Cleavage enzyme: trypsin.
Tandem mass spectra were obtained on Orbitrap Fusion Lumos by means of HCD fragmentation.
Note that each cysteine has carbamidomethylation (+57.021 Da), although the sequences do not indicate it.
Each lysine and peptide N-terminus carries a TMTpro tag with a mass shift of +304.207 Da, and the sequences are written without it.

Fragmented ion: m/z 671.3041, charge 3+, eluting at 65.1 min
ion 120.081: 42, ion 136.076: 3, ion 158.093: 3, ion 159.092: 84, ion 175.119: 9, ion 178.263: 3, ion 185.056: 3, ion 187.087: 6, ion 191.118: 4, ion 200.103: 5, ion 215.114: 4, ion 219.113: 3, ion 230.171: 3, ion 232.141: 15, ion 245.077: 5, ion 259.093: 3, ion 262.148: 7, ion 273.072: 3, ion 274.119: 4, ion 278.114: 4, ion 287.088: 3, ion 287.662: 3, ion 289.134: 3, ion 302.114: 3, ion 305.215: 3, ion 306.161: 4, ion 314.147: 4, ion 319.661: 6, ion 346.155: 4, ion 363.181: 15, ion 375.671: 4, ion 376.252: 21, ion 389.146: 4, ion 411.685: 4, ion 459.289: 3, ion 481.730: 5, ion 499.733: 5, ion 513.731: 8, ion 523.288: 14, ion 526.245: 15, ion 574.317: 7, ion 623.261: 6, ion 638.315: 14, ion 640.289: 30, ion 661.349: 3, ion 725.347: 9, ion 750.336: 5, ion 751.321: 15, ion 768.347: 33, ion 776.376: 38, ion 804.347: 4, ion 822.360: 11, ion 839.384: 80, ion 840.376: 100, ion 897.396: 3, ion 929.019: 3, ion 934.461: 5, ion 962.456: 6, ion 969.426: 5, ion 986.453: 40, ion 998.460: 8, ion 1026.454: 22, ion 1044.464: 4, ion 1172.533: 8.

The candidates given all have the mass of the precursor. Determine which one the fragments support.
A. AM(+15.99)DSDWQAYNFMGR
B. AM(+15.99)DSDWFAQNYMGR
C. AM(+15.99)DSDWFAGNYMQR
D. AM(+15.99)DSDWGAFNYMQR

B = AM(+15.99)DSDWFAQNYMGR. b and y ions that find a matching peak: 11 for A, 15 for B, 11 for C and 9 for D.

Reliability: 99%
Peak labels: 175.12 -> y1 | 232.14 -> y2 | 363.18 -> y3 | 526.25 -> y4 | 640.29 -> y5 | 768.35 -> y6 | 839.38 -> y7 | 986.45 -> y8 | 1172.53 -> y9 | 376.25 -> b1 | 523.29 -> b2 | 638.32 -> b3 | 725.35 -> b4 | 840.38 -> b5 | 1026.45 -> b6 | 158.09 -> y1-NH3 | 215.11 -> y2-NH3 | 346.16 -> y3-NH3 | 623.26 -> y5-NH3 | 751.32 -> y6-NH3 | 411.69 -> y7-NH3++ | 969.43 -> y8-NH3 | 459.29 -> b2-CH4SO | 574.32 -> b3-CH4SO | 661.35 -> b4-CH4SO | 776.38 -> b5-CH4SO | 822.36 -> b5-H2O | 962.46 -> b6-CH4SO | 998.46 -> a6 | 191.12 -> internal-FA-CO | 200.10 -> internal-AQ | 219.11 -> internal-FA | 274.12 -> internal-DW-CO | 278.11 -> internal-NY | 302.11 -> internal-DW | 314.15 -> internal-AQN | 389.15 -> internal-SDW | 120.08 -> Imm-F | 136.08 -> Imm-Y | 159.09 -> Imm-W | 305.22 -> cleaved tag